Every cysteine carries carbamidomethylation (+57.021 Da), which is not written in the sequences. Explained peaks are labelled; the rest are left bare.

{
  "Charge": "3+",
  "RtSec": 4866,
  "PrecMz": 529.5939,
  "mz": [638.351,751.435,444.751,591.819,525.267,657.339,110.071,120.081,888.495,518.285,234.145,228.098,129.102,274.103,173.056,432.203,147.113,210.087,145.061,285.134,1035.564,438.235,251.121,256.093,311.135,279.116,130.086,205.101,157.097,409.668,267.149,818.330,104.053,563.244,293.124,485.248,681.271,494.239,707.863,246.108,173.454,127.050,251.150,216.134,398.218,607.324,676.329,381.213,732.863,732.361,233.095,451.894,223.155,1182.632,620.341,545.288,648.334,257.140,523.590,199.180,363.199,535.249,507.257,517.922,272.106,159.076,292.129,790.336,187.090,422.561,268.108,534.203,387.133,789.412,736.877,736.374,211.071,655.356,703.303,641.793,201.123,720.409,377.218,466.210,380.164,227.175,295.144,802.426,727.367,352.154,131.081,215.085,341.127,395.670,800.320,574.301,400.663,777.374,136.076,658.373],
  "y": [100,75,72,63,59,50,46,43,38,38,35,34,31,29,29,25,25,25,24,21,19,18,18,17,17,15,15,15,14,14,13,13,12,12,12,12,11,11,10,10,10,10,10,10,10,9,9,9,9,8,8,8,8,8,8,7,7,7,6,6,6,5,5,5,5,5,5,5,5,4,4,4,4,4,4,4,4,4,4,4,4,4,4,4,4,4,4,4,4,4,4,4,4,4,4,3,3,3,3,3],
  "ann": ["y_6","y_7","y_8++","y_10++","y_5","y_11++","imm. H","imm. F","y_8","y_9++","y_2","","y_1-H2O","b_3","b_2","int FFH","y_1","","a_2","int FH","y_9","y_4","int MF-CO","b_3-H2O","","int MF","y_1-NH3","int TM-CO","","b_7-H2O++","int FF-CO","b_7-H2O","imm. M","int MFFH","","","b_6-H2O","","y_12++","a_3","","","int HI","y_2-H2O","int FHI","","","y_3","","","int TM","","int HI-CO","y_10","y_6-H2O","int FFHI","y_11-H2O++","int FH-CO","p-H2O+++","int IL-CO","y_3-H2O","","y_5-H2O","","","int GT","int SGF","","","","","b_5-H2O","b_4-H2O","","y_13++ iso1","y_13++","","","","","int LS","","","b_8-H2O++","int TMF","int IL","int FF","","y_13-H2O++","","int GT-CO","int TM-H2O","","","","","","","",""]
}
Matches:
  DGTMFFHILSGFSK (confident, 99%)
Chemical formula: C74H107N17O20S | Calculated mass: 1585.7599 Da | Intensity explained: 81% | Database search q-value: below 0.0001 | Source protein: Polyphosphate kinase (ppk, A0AA86AN10) | Observed mass: 1585.760 Da

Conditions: Organisms in this study: Sulfurospirillum multivorans and Sulfurospirillum cavolei NBRC 109482. Enzyme used for proteolysis: trypsin. Tandem mass spectra were obtained on Orbitrap Fusion by means of HCD fragmentation.